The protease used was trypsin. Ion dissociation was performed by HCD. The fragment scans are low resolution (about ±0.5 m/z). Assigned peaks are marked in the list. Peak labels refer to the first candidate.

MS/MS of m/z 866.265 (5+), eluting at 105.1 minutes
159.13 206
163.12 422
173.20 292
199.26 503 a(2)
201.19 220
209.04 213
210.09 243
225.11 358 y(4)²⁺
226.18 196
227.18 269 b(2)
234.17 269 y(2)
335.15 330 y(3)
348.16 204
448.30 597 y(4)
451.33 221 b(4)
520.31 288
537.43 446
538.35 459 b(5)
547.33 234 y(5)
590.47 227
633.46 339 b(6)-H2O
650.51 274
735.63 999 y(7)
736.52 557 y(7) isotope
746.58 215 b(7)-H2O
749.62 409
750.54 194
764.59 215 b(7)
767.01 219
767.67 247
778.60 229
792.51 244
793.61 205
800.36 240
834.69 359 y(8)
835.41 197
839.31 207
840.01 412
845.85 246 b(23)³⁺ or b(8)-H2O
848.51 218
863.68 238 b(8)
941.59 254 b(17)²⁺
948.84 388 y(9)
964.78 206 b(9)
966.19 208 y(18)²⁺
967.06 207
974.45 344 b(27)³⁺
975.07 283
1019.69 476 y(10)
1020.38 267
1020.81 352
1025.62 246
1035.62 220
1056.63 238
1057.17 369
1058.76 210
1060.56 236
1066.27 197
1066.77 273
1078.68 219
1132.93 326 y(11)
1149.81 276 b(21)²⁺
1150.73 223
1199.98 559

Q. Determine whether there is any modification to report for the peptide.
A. Yes. Modification list: carbamidomethylation on C12.

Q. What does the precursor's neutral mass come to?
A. The calculation (m/z − 1.00728) × 5 returns 4326.289 Da.

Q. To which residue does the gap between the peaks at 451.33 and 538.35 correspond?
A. Between the peaks lies a gap of 87.02, matching serine (S), for which the residue mass is 87.03.

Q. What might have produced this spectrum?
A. LLSHSLLVTLAC[+57.0215]HHPSDFTPAVHASLDKFLANVSTVLTSK [99%]